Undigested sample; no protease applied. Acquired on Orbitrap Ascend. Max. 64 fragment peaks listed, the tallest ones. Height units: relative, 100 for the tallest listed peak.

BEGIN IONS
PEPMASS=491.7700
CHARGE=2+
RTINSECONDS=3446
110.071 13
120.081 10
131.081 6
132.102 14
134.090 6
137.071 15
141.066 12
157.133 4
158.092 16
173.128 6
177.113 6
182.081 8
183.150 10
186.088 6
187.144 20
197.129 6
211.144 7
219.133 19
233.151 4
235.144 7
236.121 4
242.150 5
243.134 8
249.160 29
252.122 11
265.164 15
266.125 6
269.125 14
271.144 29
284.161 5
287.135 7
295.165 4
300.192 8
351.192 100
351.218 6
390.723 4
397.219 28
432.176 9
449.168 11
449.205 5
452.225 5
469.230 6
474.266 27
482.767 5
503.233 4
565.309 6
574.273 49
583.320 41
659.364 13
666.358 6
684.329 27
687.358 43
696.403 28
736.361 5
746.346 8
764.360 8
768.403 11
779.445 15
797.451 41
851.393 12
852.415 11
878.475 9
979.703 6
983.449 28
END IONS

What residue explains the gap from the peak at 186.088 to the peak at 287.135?
The gap is 101.047, which matches threonine (T), residue mass 101.048.

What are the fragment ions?
y1 (132.102) | y3 (397.219) | y5 (583.320) | y6 (696.403) | y7 (797.451) | b2 (186.088) | b3 (287.135) | y2-18 (242.150) | y2-17 (243.134) | y5-18 (565.309) | y7-18 (779.445) | b3-18 (269.125) | a2 (158.092) | prec-18^2 (482.767) | LSV internal (300.192) | SVHQ internal (452.225) | imm(H) (110.071)

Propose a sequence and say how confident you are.
NATLSVHQL (prob. 99%)

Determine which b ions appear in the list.
b2 and b3.

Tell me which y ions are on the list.
y1, y3, y5, y6 and y7.